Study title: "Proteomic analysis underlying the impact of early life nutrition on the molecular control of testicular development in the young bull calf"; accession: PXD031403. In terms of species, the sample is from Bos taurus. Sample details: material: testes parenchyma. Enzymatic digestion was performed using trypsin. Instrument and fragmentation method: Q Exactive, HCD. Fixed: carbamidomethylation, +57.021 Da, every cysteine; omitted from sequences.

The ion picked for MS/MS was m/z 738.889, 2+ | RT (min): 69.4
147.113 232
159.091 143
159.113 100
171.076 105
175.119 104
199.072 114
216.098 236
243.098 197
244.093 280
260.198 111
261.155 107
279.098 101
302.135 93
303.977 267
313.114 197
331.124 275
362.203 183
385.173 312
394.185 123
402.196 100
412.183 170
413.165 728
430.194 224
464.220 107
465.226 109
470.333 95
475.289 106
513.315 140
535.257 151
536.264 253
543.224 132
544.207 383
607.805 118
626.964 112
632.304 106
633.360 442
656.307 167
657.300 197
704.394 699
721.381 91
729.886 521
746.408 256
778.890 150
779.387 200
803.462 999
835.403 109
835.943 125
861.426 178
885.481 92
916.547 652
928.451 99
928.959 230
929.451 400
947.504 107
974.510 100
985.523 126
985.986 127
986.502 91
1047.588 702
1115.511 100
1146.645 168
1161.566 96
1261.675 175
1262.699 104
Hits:
  QSDVMIVAGTLTNK - 99%
Mods: none | Share of listed intensity explained: 58% | Protein: NADH dehydrogenase [ubiquinone] iron-sulfur protein 7, mitochondrial (NDUFS7, P42026) | Protein positions: 119-132 | Species: Bos taurus | Observed mass: 1475.763 Da | Residues whose order the peaks leave open: Q1-S2, G9-T10
Fragment matches: 147.11 = y1, 199.07 = b2-17, 216.10 = b2, 261.16 = y2, 302.14 = SDV internal, 313.11 = b3-18, 331.12 = b3, 362.20 = y3, 402.20 = a4, 412.18 = b4-18, 413.17 = b4-17, 430.19 = b4, 475.29 = y4, 543.22 = b5-18, 544.21 = b5-17, 633.36 = y6, 656.31 = b6-18, 657.30 = b6-17, 704.39 = y7, 729.89 = precursor-18^2, 803.46 = y8, 916.55 = y9, 1047.59 = y10, 1146.65 = y11, 1261.68 = y12